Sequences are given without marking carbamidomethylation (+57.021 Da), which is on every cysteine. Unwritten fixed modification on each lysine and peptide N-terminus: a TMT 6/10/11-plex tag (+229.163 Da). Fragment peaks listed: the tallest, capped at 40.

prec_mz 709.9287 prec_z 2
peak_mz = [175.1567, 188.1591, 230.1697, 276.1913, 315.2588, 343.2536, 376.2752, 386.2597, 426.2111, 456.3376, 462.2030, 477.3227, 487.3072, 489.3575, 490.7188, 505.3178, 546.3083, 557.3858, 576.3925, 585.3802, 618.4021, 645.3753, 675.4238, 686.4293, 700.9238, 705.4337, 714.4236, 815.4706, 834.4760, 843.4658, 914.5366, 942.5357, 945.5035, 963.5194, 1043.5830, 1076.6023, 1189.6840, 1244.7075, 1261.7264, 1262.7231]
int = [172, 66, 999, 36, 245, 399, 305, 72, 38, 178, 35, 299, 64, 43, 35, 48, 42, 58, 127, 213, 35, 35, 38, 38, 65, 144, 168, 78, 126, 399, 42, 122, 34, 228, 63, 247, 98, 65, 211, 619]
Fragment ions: 230.1697 = cleaved tag; 315.2588 = a1+; 343.2536 = b1+; 376.2752 = y1+; 456.3376 = b2+; 477.3227 = y2+; 557.3858 = a3+; 576.3925 = y3+; 585.3802 = b3+; 686.4293 = a4+; 700.9238 = parent-H2O++; 705.4337 = y4+; 714.4236 = b4+; 815.4706 = a5+; 834.4760 = y5+; 843.4658 = b5+; 914.5366 = a6+; 942.5357 = b6+; 945.5035 = y6-H2O+; 963.5194 = y6+; 1043.5830 = b7+; 1076.6023 = y7+
Sequence: LLEEEVTK (prob. 0.99)
Elemental formula: C58[13C]8H113N11[15N]2O20; Theoretical neutral mass: 1417.8434 Da; Protein match: Golgb1 protein (Golgb1, B2RWW2); Neutral mass: 1417.843 Da; Stretches of unproven order: none

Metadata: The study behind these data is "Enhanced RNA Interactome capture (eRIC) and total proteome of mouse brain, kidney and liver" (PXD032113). Organism(s): Mus musculus. Experimental condition: strain: C57BL/6J; genotype: wild type. Proteolysis was carried out with trypsin. The mass spectrometer used for acquisition was Orbitrap Fusion Lumos.